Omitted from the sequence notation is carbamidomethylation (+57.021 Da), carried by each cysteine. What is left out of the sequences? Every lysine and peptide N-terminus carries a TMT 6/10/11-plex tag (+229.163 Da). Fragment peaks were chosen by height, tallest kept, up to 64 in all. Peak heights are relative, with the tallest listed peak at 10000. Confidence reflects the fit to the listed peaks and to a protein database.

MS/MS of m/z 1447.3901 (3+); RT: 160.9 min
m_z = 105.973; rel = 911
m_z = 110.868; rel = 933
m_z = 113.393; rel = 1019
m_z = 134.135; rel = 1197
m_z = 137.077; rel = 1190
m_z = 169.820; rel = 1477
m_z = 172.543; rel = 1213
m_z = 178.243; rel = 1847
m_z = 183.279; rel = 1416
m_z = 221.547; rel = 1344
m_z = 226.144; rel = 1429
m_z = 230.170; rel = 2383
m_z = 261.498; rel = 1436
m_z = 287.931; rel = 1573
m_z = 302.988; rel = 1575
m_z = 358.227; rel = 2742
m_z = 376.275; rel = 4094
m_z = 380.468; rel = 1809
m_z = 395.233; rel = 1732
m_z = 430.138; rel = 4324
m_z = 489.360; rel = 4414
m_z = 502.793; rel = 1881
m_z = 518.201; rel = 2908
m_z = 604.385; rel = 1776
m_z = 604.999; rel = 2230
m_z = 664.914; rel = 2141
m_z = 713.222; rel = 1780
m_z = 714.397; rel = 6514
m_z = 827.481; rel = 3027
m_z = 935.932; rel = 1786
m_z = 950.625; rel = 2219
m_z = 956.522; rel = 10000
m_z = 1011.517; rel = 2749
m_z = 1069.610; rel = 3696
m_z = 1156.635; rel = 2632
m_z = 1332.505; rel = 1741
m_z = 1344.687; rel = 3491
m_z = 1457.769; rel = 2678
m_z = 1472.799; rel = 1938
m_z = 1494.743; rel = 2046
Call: QIQDLEISSVEVDPCGDAQAAAEGAVLGLYEYDDLK (90%)
Modifications: only the fixed ones
Formula: C183[13C]8H301N43[15N]2O67S
Share of listed intensity explained: 56%
Bonds covered: 12 of 35
Source protein: Cytosol aminopeptidase (LAP3, A0ABI7ZES9)
Residues: 149-184
Organism: Felis catus
Order taken from the database: I2-D4, S9-V26, G28-Y30, E31-D33
Fragment matches: cleaved tag 230.170, b(1) 358.227, y(1) 376.275, internal DPCG 430.138, y(2) 489.360, y(3) 604.385, b(4) 714.397, b(5) 827.481, b(6) 956.522, y(6) 1011.517, b(7) 1069.610, b(8) 1156.635, y(9) 1344.687, y(10) 1457.769

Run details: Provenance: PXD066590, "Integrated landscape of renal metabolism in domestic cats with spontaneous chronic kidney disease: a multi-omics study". The biological source of the sample is Felis catus. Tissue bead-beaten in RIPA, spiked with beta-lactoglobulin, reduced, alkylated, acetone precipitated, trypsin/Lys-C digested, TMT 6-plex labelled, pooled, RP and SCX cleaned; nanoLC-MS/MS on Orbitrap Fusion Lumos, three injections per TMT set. Sample conditions: material: kidney cortex. Protease used: trypsin. Acquired on Orbitrap Fusion Lumos.